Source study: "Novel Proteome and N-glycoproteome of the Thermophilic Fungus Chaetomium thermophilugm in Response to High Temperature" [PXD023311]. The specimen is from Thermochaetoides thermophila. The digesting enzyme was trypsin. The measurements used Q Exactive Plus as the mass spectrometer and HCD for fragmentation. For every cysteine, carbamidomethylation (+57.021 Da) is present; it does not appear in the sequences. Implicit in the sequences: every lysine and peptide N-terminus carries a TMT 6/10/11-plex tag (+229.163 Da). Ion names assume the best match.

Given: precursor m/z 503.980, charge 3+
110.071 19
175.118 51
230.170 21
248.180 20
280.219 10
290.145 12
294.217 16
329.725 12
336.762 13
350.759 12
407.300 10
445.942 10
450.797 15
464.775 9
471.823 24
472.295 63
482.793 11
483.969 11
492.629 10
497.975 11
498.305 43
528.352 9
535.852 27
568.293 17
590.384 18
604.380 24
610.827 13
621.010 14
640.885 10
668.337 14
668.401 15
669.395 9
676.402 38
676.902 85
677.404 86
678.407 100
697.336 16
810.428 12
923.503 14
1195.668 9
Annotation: 175.118 -> y1 | 568.293 -> y4 | 697.336 -> y5 | 923.503 -> y7 | 294.217 -> b1^2+ | 350.759 -> b2^2+ | 407.300 -> b3^2+ | 471.823 -> b4^2+ | 535.852 -> b5^2+ | 604.380 -> b6^2+ | 497.975 -> p-H2O^3+ | 498.305 -> p-NH3^3+ | 110.071 -> imm(H) | 230.170 -> whole tag
What it could be:
1. KLLEQHQR - 99%
Formula: C61[13C]8H118N18[15N]2O17; Theoretical neutral mass: 1508.9193 Da; Intensity explained: 33%; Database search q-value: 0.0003; Species: Chaetomium thermophilum; Precursor neutral mass: 1508.918 Da